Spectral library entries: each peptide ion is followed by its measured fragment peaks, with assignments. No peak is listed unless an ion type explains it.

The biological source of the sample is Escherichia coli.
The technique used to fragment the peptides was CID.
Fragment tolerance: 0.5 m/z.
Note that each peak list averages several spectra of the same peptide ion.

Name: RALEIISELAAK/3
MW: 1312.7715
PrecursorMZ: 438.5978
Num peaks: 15
292.20 5 b5^2+
309.60 11 y6^2+
348.90 23 b6^2+
366.40 24 y7^2+
392.40 14 b7^2+
402.40 9 y4
470.20 24 b4
513.30 13 b9^2+ or y5-H2O
531.20 15 y5
549.00 20 b10^2+
583.30 79 b5
618.30 100 y6
619.30 25 y6 iso1
696.50 13 b6
731.50 13 y7
Probability: 99%

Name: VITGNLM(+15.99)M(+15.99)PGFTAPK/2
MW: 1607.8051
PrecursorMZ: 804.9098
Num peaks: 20
416.40 17 y4
468.20 14 b5-NH3
563.30 13 y5
581.40 13 b6-NH3
648.20 16 y12^2+
699.10 100 y13^2+
717.30 98 y7
718.40 29 y7 iso1
755.50 20 y14^2+
864.50 32 y8
865.50 11 y8 iso1
892.50 20 b8
1011.40 57 y9
1012.50 22 y9 iso1
1124.50 16 y10
1294.50 14 b12
1295.50 16 y12
1296.70 9 y12 iso1
1348.60 13 b13-NH3
1396.50 12 y13
Probability: 99%

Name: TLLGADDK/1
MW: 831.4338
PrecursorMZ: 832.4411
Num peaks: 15
262.20 18 y2
357.20 20 a4
360.20 23 y3-NH3
377.20 24 y3
448.20 14 y4
505.30 57 y5
506.30 11 y5 iso1
553.40 15 b6-H2O
571.40 10 b6
600.30 18 y6-H2O
618.30 100 y6
619.40 19 y6 iso1
686.30 21 b7
687.20 7 b7 iso1
814.50 57 prec-H2O
Probability: 99%